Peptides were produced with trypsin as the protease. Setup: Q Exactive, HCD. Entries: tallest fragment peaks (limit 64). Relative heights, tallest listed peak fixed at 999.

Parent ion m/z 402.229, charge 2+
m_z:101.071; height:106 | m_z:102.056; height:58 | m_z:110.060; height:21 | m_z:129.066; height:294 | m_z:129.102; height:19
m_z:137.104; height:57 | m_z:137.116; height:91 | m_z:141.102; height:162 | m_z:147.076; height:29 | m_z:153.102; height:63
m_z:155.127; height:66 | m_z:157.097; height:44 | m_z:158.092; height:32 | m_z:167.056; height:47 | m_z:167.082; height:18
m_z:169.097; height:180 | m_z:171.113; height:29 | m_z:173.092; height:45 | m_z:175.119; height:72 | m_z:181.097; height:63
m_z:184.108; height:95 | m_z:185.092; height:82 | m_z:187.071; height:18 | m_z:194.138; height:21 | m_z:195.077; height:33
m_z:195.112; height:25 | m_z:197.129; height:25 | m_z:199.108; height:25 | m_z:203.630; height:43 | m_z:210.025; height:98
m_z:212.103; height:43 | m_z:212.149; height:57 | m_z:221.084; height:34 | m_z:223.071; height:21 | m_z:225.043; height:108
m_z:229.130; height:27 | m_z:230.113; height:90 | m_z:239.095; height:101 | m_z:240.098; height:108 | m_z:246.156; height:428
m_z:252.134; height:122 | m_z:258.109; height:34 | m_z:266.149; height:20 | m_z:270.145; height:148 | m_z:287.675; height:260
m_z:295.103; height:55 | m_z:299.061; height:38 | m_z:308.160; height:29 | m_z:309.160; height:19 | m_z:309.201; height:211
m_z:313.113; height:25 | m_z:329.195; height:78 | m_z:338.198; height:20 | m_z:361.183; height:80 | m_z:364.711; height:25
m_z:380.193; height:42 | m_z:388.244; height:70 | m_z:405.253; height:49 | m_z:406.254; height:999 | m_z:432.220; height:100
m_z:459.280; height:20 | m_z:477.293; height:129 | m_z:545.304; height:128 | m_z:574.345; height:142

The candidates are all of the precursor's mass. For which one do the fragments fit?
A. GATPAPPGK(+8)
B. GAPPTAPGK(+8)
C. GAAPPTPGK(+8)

Option: A; peptide: GATPAPPGK(+8).

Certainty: near certain
Matched peaks: 101.071 -> a2, 129.066 -> b2, 137.116 -> y1-H2O, 141.102 -> internal PA-CO, 155.127 -> y1, 169.097 -> internal PA, 171.113 -> internal TP-CO, 173.092 -> internal AT, 181.097 -> internal TP-H2O, 194.138 -> y2-H2O, 195.112 -> internal PP, 199.108 -> internal TP, 203.630 -> y4++, 212.103 -> b3-H2O, 212.149 -> y2, 230.113 -> b3, 252.134 -> internal PPG, 266.149 -> internal PAP, 270.145 -> internal ATP, 287.675 -> y6++, 309.160 -> b4-H2O, 309.201 -> y3, 329.195 -> y7-H2O++, 338.198 -> y7++, 364.711 -> y8-H2O++, 380.193 -> b5-H2O, 388.244 -> y4-H2O, 406.254 -> y4, 477.293 -> y5, 574.345 -> y6